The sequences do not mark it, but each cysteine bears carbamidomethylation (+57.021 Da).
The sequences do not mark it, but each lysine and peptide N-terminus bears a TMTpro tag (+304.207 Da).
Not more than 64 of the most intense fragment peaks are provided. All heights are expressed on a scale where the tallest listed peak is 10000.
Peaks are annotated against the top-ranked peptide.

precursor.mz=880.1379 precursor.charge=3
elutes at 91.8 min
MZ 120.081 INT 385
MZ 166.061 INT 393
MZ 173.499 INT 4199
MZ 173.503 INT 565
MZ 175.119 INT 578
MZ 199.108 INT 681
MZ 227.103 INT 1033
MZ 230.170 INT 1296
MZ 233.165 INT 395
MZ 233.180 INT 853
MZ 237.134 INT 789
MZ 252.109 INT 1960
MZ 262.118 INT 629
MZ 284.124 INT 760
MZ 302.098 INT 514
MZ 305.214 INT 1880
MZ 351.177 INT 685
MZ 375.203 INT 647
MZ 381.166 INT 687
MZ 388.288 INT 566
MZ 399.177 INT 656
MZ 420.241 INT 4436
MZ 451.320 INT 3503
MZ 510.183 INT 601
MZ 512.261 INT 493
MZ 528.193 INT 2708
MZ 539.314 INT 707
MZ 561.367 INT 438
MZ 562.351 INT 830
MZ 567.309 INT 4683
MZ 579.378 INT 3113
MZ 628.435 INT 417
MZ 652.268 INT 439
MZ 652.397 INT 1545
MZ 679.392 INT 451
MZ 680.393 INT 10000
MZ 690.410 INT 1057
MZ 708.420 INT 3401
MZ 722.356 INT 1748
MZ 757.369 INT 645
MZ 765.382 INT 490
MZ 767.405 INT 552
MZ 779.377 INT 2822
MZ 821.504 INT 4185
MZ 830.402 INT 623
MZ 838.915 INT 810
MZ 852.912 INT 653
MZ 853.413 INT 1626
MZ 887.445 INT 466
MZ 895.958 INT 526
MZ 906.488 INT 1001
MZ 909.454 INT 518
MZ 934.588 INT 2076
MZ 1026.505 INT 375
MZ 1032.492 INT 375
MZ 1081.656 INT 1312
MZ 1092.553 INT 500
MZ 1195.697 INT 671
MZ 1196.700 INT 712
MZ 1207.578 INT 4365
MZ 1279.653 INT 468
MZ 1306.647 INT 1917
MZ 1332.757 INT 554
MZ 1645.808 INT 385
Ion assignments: 680.393 -> b3, 567.309 -> b2, 420.241 -> b1, 1207.578 -> b8, 821.504 -> y4, 451.320 -> y1, 708.420 -> y3, 579.378 -> y2, 779.377 -> b11 2+, 528.193 -> int(PEGED), 934.588 -> y5, 252.109 -> int(HN), 1306.647 -> b9, 305.214 -> whole tag, 722.356 -> b10 2+, 652.397 -> a3, 1081.656 -> y6, 690.410 -> y3-H2O, 227.103 -> int(PE), 906.488 -> b5, 562.351 -> y2-NH3, 237.134 -> int(VH), 284.124 -> int(PEG), 1196.700 -> y7 iso1, 539.314 -> a2, 351.177 -> int(VHN), 199.108 -> int(PE-CO), 1195.697 -> y7, 399.177 -> int(HNF), 852.912 -> b12 2+, 375.203 -> int(NFL), 262.118 -> int(NF), 1332.757 -> y8, 909.454 -> b13 2+, 302.098 -> int(GED), 1092.553 -> b7, 512.261 -> int(HNFL), 561.367 -> y2-H2O, 120.081 -> immonium F
Potential peptides:
1. DFLPEGEDVHNFLLEQK [almost certain, 99%]
PTMs: only the fixed ones
Formula: C108[13C]14H186N24[15N]4O36
Monoisotopic mass: 2637.3936 Da
Error: -0.6 ppm
Taxon: Rattus norvegicus
Measured neutral mass: 2637.392 Da
Order not shown by the fragments: P4-E5, G6-E7

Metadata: The sample was obtained from Rattus norvegicus. Conditions of this sample: material: whole brain. The sample was digested using trypsin. Spectra from Orbitrap Fusion, fragmentation method HCD.